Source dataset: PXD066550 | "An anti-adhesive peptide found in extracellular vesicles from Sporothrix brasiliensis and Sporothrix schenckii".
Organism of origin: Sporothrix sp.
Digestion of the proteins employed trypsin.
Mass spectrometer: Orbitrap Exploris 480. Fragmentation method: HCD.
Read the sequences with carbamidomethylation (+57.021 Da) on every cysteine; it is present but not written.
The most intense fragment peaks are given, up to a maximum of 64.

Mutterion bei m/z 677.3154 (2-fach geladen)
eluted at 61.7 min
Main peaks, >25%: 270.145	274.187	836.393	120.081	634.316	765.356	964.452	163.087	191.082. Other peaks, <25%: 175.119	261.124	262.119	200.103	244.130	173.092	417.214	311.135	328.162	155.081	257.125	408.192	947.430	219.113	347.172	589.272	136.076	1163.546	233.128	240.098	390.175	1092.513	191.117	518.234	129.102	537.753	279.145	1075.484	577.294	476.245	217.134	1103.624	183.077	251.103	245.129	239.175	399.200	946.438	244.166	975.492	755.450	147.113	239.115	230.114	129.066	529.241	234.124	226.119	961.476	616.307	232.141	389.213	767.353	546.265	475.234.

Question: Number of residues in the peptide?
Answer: Residue count: 12.

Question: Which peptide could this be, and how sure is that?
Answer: (carb)-FAQQAMGTSDVR
Confidence: 0.90

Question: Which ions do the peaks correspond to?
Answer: immonium F at 120.081 | a1 at 163.087 | y1 at 175.119 | b1 at 191.082 | int(AQ) at 200.103 | a2 at 234.124 | int(QQ) at 257.125 | b2 at 262.119 | y2 at 274.187 | int(AQQ) at 328.162 | y3 at 389.213 | b3 at 390.175 | int(AQQA) at 399.200 | y4 at 476.245 | b4 at 518.234 | y10-H2O++ at 537.753 | y5 at 577.294 | b5 at 589.272 | y6-H2O at 616.307 | y6 at 634.316 | y7 at 765.356 | y8 at 836.393 | y9-H2O at 946.438 | y9-NH3 at 947.430 | y9 at 964.452 | y10-NH3 at 1075.484 | y10 at 1092.513 | y11 at 1163.546

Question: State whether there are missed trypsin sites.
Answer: Count: 0.

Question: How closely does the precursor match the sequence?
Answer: We calculate m/z 677.3144, so the error is +1.4 ppm.

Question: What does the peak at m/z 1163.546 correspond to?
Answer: The m/z 1163.546 peak is y11, meaning the last 11 residues (AQQAMGTSDVR), charge 1+.